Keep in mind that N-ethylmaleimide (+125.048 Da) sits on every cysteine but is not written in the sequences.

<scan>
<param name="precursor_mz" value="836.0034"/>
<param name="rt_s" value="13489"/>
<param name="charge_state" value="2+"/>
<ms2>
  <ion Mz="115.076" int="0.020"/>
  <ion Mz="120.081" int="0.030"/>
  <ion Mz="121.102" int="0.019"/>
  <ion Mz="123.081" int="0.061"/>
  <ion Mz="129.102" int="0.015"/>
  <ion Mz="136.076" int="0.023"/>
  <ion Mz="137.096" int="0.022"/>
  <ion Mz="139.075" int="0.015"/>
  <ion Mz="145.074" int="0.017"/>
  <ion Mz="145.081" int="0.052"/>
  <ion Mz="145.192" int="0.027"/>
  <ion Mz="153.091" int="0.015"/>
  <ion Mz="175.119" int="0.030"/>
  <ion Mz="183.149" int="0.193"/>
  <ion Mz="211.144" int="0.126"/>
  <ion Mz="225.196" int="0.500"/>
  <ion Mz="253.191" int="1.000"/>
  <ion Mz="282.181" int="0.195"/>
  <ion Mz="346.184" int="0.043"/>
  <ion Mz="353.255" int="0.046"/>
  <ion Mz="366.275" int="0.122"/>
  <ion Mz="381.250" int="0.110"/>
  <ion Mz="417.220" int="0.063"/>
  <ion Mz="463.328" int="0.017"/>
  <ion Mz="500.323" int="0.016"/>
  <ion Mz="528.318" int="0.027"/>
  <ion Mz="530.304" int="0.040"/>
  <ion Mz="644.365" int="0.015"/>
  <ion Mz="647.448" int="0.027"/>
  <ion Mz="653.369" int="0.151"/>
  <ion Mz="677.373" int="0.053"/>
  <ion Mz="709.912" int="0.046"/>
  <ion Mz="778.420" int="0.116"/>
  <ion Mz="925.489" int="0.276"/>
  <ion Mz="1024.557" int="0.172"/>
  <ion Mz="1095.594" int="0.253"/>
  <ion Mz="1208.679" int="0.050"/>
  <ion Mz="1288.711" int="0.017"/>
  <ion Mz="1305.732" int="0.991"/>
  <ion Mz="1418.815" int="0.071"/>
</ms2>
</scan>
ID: [Delta:H(2)C(2)]-LLIPIAVFTFLAGNR (85%)
Calculated monoisotopic mass: 1669.9919 Da
Precursor error: +0.2 ppm
Explained intensity: 93%
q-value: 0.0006
Protein match: Dolichyl-diphosphooligosaccharide--protein glycosyltransferase subunit 2 (OstDelta, Q7K110)
Residues: 604-618
Fragment assignments: imm. F (120.081); y(1) (175.119); internal-IP-CO (183.149); internal-IP (211.144); a(2) (225.196); b(2) (253.191); internal-PIA (282.181); y(3) (346.184); b(3) (366.275); internal-PIAV (381.250); y(4) (417.220); b(4) (463.328); internal-PIAVF (528.318); y(5) (530.304); y(12)-H2O²⁺ (644.365); b(6) (647.448); y(12)²⁺ (653.369); y(6) (677.373); y(13)²⁺ (709.912); y(7) (778.420); y(8) (925.489); y(9) (1024.557); y(10) (1095.594); y(11) (1208.679); y(12)-NH3 (1288.711); y(12) (1305.732); y(13) (1418.815)

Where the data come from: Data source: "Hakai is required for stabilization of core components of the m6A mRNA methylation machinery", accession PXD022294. Sample species: Drosophila melanogaster. The sample: strain: S2R+; material: cells; genotype: control knockdown (lacZ dsRNA). Digest: trypsin. The instrument was Q Exactive Plus, and the fragmentation method was HCD.